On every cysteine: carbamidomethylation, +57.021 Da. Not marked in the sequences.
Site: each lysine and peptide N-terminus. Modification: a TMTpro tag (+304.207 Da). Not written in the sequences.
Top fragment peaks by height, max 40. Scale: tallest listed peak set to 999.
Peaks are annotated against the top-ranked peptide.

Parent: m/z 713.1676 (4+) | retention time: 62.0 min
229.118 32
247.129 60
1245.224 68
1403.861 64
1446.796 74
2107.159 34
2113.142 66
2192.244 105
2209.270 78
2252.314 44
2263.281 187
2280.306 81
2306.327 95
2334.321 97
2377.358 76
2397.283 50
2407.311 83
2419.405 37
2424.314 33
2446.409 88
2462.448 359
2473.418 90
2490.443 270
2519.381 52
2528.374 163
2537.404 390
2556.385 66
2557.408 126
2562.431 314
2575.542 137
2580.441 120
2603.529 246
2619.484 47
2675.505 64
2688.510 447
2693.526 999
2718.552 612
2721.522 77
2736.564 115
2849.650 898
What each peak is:
mz,ion
247.129,y2 +DL
1446.796,y14
2113.142,y21
1403.861,b8
2209.270,b16
2280.306,b17 +A
2377.358,b18 +P
2490.443,b19 +L
2603.529,b20 +L
2718.552,b21 +D
229.118,y2-H2O
2192.244,b16-NH3
2263.281,b17-NH3
2473.418,b19-NH3
2252.314,a17
2462.448,a19
2575.542,a20
2849.650,precursor
Call: KGPASPTRPAAPRPSEAPLLDL (prob. 0.90)
Formula: C115[13C]14H215N31[15N]4O36 | Calculated monoisotopic mass: 2848.6420 Da | Precursor error: -0.2 ppm | Protein's organism: Rattus norvegicus | Observed mass: 2848.641 Da

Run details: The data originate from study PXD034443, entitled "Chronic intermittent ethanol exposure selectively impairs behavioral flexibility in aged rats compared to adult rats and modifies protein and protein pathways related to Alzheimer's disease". This one is from Rattus norvegicus. Recorded for this sample: material: hippocampus; time: young adult (8 weeks old at start); tmt mix: ethanol gavage and water gavage rats; fraction: 10. Proteolytic enzyme: trypsin. Measurements were performed with Q Exactive HF as the instrument.